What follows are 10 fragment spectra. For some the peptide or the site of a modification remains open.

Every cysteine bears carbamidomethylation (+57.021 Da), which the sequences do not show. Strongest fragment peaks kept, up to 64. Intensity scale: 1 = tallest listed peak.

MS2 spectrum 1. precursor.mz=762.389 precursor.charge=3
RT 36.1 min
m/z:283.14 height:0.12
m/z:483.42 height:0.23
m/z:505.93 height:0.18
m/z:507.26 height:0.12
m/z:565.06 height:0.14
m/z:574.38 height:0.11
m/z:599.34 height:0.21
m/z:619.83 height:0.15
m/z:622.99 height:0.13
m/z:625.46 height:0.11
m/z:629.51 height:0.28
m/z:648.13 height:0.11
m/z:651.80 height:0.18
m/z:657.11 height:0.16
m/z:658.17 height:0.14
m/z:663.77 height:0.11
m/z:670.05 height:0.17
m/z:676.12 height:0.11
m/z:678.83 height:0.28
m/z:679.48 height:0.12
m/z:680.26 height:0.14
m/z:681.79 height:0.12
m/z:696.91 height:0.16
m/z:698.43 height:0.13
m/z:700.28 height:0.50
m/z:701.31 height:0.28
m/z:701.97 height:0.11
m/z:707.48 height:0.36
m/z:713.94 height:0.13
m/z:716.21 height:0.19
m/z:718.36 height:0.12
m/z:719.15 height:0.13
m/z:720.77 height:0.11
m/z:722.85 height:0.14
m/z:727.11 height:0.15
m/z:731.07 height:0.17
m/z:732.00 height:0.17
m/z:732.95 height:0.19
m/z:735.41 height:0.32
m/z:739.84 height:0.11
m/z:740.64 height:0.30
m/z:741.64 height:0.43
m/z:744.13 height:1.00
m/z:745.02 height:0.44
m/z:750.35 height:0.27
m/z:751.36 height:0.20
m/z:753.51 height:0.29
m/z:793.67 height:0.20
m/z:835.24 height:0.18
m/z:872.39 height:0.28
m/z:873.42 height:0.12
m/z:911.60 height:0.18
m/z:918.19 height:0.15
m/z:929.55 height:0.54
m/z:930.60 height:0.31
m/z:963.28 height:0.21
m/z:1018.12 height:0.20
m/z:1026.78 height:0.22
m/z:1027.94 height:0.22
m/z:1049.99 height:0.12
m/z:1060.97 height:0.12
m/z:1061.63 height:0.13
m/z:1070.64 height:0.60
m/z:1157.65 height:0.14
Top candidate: SGKAPAILQVYEVGTATM[Oxidation]M[Oxidation]ASK
Probability: 0.90
Assigned peaks: y5 (599.34), y6 +T (700.28), y8 +TA (872.39), y9 +G (929.55), y11 +EV (1157.65), b7 (625.46), b10++ +LQV (483.42), b11++ +Y (565.06), b12++ +E (629.51), b13++ +V (678.83), b14++ +G (707.48), b16++ +TA (793.67), b20++ (1026.78), y6 isotope (701.31), y8 isotope (873.42), y9 isotope (930.60)

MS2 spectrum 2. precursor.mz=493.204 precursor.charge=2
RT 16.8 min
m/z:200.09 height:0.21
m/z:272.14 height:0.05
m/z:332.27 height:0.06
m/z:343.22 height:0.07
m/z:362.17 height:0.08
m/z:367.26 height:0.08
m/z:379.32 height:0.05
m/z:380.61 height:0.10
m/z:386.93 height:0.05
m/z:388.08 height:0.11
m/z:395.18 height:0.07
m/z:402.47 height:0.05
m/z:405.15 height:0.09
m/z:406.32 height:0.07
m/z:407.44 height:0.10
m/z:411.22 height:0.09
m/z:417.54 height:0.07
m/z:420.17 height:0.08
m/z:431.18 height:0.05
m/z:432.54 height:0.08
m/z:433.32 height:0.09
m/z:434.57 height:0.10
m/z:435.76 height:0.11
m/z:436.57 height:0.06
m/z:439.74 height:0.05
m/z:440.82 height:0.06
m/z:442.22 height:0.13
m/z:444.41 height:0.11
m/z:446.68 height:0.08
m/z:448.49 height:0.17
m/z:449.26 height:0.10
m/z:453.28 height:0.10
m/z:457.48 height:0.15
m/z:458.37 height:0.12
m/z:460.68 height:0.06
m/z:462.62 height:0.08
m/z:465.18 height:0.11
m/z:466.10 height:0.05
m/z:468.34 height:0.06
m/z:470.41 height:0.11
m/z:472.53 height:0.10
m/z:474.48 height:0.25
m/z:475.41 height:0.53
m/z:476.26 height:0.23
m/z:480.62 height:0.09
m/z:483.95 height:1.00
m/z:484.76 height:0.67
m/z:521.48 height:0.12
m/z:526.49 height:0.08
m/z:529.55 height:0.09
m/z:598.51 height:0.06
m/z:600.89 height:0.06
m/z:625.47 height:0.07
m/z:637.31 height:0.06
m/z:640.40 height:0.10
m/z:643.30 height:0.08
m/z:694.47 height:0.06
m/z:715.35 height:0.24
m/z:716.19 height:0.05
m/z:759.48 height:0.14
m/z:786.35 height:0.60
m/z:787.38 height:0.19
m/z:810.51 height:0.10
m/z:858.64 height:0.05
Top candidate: AQAWEEHD
Probability: 0.85
Assigned peaks: y6 (786.35), b2 +AQ (200.09), y5 or b6 (715.35), precursor-H2O++ (483.95), y6 isotope (787.38)

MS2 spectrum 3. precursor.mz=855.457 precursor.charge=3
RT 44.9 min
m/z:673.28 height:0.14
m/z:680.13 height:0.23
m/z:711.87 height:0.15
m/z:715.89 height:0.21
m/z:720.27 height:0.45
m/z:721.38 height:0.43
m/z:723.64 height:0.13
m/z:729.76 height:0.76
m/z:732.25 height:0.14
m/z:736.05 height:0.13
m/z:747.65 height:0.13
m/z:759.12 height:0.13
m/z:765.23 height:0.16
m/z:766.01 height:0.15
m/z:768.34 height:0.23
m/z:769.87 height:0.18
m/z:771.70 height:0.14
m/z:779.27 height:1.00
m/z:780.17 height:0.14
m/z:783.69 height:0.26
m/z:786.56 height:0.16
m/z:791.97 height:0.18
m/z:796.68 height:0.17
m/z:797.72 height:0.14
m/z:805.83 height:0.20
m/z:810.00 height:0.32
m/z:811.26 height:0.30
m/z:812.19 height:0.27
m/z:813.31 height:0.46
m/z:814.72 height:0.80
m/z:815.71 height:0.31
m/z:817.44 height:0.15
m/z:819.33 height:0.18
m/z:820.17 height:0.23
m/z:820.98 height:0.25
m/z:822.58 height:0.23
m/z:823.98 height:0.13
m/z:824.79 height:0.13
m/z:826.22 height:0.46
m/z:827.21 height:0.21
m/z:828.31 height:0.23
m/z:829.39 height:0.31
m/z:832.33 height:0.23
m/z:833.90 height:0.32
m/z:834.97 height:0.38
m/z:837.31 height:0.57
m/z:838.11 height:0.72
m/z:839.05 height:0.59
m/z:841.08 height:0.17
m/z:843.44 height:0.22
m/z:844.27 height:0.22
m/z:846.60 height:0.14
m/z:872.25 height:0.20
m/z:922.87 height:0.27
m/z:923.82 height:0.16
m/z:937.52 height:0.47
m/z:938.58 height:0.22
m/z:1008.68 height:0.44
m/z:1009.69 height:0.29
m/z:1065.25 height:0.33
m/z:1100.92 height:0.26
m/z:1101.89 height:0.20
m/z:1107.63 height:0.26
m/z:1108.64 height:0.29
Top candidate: TDKLTSLRQLTTVVADTGDIAAM[Oxidation]K
Probability: 0.90
Assigned peaks: y8 (822.58), y9 +D (937.52), y11 +VA (1107.63), b12++ (680.13), b13++ +V (729.76), b14++ +V (779.27), b15++ +A (814.72), b16++ +D (872.25), b17++ +T (922.87), b20++ +GDI (1065.25), b21++ +A (1100.92), y10 or b19++ (1008.68), y9 isotope (938.58)

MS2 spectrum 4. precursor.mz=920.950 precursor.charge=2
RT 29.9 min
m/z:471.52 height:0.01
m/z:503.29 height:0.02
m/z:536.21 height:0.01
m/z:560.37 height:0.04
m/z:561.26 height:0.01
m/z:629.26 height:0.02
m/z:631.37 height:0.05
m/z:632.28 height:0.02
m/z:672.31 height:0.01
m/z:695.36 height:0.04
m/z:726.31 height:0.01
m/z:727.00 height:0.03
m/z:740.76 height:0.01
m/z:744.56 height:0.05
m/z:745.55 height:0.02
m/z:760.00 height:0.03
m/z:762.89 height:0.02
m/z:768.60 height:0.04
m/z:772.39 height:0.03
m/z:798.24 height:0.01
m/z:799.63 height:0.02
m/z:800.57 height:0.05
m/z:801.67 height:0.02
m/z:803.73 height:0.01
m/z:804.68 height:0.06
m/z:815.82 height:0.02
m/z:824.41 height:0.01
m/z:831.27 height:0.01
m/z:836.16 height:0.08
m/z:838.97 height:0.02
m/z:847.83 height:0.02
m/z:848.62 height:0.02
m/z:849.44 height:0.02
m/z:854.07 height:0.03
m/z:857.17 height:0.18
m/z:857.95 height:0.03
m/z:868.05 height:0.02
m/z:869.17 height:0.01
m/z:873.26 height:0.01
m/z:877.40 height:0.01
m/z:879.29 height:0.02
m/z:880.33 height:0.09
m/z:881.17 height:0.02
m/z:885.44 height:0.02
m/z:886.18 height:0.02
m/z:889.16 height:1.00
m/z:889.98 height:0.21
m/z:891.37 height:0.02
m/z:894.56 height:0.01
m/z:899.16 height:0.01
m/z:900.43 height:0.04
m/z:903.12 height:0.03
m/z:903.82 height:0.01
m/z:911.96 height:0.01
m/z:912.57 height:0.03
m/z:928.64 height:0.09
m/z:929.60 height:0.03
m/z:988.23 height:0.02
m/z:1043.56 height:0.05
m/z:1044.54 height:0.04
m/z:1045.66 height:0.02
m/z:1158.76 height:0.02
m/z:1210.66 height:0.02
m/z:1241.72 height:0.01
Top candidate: AVAFM[Oxidation]M[Oxidation]DDALLAGERAK
Probability: 0.99
Assigned peaks: y4 (503.29), y5 +G (560.37), y6 +A (631.37), y7 +L (744.56), y9 +AL (928.64), y10 +D (1043.56), y13++ +M[Oxidation]M[Oxidation]D (727.00), y14++ +F (800.57), y15++ +A (836.16), y5 isotope (561.26), y6 isotope (632.28), y7 isotope (745.55), y9 isotope (929.60)

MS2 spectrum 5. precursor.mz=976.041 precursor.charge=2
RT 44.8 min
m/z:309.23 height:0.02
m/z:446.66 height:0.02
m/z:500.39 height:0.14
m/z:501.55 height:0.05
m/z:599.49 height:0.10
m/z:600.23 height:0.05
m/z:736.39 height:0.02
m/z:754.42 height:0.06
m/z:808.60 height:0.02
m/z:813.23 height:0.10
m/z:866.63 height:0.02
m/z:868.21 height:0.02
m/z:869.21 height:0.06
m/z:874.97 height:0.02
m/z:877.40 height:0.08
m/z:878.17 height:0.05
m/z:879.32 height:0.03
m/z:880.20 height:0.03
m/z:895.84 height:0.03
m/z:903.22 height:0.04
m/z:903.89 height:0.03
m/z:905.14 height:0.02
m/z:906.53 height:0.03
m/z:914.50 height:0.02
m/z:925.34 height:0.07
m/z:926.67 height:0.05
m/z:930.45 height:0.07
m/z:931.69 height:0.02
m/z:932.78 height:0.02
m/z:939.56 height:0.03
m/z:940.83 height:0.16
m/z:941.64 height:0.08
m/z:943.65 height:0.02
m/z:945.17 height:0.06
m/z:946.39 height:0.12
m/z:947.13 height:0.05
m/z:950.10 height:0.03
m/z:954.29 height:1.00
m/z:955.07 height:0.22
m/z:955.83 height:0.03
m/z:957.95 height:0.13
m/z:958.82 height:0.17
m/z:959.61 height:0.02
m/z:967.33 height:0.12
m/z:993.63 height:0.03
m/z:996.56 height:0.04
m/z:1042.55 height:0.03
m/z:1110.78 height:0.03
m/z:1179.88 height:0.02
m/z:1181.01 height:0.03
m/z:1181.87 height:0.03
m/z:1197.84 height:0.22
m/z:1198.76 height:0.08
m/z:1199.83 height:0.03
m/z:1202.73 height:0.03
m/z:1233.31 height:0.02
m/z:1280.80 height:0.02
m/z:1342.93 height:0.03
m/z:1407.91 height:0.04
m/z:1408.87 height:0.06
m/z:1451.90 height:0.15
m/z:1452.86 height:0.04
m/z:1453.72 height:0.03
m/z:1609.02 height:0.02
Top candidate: TPQQALDAAVQRGDVLLR
Probability: 0.90
Assigned peaks: y4 (500.39), y11 (1197.84), y11++ (599.49), y15++ (813.23), y16++ +Q (877.40), b7 (754.42), b14 (1451.90), y8-NH3 (939.56), y11-H2O (1179.88), y13-H2O (1407.91), y13-NH3 (1408.87), b3-H2O (309.23), b7-H2O (736.39), b8-NH3 (808.60), precursor-H2O++ (967.33), y4 isotope (501.55), y11 isotope (1198.76), b14 isotope (1452.86)

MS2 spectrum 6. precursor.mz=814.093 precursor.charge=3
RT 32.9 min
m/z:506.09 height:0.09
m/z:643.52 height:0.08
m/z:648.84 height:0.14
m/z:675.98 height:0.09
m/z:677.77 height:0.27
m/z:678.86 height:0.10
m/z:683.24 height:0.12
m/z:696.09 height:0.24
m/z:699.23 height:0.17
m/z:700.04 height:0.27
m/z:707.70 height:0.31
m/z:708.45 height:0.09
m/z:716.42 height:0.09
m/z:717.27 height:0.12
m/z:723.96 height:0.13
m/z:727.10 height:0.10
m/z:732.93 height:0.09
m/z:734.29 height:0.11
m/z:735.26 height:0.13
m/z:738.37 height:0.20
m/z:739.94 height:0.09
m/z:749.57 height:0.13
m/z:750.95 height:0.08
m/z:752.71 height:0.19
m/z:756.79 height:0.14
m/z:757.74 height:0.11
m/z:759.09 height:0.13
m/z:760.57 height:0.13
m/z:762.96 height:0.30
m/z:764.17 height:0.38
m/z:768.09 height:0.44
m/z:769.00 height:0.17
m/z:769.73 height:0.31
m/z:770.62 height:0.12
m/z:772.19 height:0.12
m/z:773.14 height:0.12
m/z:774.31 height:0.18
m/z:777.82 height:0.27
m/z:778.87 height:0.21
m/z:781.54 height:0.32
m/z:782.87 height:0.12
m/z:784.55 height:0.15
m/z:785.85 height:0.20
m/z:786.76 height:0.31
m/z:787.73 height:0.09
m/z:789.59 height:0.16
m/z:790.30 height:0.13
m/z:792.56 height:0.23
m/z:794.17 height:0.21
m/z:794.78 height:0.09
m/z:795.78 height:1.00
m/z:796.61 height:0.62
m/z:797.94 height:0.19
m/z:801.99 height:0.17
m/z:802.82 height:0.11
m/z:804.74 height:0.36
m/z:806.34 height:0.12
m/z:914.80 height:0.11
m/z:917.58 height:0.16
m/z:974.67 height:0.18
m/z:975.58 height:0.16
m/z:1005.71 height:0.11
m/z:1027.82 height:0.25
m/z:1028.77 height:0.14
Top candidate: TKTYHIAVLPGDGIGPEVM[Oxidation]AQAR
Probability: 0.90
Assigned peaks: y8 (917.58), y14++ (707.70), y15++ +L (764.17), b12++ (648.84)

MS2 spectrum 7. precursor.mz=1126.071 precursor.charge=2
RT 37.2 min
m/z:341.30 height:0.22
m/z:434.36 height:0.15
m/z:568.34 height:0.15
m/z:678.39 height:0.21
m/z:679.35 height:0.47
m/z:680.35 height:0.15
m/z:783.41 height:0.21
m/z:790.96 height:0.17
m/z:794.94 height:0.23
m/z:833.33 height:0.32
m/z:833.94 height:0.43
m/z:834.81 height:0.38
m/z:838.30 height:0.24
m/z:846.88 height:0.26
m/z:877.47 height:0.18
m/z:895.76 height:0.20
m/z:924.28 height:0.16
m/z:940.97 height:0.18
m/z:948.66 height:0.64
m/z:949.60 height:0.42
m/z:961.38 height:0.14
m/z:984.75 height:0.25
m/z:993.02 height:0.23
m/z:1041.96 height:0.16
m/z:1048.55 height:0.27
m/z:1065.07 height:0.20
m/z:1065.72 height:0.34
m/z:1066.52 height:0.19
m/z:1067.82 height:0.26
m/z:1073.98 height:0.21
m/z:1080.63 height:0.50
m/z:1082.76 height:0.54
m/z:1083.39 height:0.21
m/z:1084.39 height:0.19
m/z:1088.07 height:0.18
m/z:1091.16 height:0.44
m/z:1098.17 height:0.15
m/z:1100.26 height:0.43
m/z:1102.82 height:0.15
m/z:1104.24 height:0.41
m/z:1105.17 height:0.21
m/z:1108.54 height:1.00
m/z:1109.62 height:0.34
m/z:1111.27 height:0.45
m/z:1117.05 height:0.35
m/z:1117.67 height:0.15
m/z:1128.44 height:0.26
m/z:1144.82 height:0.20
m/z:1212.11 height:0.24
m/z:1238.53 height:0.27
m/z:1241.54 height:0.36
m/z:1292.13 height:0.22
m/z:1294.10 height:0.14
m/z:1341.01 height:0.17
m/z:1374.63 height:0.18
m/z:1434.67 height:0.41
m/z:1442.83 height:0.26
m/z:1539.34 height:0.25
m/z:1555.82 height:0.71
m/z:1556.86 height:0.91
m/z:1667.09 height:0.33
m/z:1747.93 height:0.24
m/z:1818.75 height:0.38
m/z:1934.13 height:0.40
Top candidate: AGLNPDQPPKTWQELAADTAK
Probability: 0.90
Assigned peaks: y4 (434.36), y14 (1555.82), y17++ +PDQ (948.66), b6 (568.34), b7-H2O (678.39), b7-NH3 (679.35), precursor-H2O++ (1117.05), b7-NH3 isotope (680.35)

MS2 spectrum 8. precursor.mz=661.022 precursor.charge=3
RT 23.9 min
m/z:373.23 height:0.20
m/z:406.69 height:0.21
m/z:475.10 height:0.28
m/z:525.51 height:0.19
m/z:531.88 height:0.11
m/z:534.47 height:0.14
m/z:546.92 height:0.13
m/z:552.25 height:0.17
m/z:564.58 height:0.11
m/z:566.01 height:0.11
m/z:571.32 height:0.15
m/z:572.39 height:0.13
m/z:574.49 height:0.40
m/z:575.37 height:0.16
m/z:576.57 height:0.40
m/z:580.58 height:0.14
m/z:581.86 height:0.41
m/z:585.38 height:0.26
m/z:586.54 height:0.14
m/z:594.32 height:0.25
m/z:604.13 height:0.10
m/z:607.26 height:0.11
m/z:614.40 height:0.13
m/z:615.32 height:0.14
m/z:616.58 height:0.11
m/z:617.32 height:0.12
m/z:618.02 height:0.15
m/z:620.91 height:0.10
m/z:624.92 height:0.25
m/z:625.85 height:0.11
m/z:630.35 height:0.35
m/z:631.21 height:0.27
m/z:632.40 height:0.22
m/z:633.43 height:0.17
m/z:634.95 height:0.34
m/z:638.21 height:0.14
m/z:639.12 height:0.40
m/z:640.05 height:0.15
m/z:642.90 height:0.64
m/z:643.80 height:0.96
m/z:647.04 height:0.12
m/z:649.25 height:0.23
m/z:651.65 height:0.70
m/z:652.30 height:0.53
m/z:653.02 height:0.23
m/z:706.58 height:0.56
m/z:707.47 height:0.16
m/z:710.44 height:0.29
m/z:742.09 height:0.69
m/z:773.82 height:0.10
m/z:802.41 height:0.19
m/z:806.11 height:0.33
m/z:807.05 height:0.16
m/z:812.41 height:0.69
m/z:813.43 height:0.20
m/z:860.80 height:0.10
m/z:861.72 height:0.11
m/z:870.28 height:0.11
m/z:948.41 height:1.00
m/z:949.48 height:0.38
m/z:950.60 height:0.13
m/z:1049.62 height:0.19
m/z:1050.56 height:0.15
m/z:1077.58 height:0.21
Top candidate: EIQKAYGIEHPEAGVALR
Probability: 0.99
Assigned peaks: y8 (812.41), y13++ (706.58), y14++ +A (742.09), y15++ +K (806.11), y16++ +Q (870.28), b10++ (585.38), b5-H2O (552.25), y12++ or b11-H2O++ (624.92), y8 isotope (813.43)

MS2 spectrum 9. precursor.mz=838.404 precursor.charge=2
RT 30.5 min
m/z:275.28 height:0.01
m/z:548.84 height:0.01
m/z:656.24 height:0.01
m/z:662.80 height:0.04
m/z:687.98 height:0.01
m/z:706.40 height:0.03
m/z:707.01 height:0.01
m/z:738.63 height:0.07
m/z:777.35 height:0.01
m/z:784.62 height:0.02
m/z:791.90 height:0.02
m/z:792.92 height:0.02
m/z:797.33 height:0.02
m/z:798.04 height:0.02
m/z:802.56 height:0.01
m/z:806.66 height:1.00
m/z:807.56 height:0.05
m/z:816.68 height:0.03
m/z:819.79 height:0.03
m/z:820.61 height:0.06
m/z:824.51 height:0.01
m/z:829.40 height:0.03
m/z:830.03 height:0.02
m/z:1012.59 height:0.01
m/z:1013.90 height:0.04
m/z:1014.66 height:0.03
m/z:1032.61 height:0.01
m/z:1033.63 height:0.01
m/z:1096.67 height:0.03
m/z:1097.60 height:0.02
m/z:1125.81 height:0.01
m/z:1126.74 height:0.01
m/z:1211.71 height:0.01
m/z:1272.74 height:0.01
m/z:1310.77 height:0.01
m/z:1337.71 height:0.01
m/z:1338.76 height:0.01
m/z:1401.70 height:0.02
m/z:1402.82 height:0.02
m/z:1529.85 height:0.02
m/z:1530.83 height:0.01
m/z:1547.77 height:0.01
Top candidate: TVTYDFERLM[Oxidation]EGAK
Probability: 0.90
Assigned peaks: y7 (820.61), y9 +FE (1096.67), y12++ +TYD (738.63), b8 (1012.59), b10 +LM[Oxidation] (1272.74), b11 +E (1401.70), b13 +GA (1529.85), precursor-H2O++ (829.40), y9 isotope (1097.60), b11 isotope (1402.82), b13 isotope (1530.83)

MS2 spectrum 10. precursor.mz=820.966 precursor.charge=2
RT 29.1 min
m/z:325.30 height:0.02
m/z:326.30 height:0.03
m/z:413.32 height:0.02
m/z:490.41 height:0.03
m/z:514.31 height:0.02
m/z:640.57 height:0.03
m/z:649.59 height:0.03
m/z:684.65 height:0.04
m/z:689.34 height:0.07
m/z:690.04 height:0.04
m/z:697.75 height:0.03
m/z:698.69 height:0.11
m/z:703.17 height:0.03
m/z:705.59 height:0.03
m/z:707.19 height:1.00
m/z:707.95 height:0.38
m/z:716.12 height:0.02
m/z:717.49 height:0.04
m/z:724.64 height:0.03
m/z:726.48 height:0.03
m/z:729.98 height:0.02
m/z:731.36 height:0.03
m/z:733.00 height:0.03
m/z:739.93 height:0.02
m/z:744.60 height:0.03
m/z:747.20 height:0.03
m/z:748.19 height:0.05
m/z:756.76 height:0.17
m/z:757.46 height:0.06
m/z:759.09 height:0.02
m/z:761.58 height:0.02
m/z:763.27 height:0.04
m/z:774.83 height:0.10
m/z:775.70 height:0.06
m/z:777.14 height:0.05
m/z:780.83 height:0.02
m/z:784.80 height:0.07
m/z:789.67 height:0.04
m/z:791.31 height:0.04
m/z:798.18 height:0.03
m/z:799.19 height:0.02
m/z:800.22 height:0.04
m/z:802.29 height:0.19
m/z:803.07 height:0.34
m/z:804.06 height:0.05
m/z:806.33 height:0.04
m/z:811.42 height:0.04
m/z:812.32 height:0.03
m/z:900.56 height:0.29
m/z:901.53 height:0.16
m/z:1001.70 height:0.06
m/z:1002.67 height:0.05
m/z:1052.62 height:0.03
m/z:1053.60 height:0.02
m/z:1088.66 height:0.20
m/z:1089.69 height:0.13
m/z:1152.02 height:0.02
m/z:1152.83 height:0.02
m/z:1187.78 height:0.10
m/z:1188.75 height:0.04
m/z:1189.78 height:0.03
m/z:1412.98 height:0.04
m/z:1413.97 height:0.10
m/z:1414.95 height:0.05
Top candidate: KVPQVSTPTLVEVSR as its M+1 isotope
Probability: 0.40
Close rivals: ILVAVGNVAGISGVEDK [0.05]
More than one peptide fits the precursor and some of the fragments.
Assigned peaks, taking the likeliest candidate: y4 (490.41), y7 +TLV (803.07), y8 +P (900.56), y9 +T (1001.70), y10 +S (1088.66), y11 +V (1187.78), y13++ +PQ (707.19), y14++ +V (756.76), b3 +KVP (325.30), y7 isotope (804.06), y8 isotope (901.53), y9 isotope (1002.67), y10 isotope (1089.69), y11 isotope (1188.75)

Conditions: The enzyme used for digestion was trypsin. The fragmentation method was CID, and the measurements were made on LTQ Orbitrap Elite. Low-resolution MS/MS; allow 0.5 m/z on fragment masses.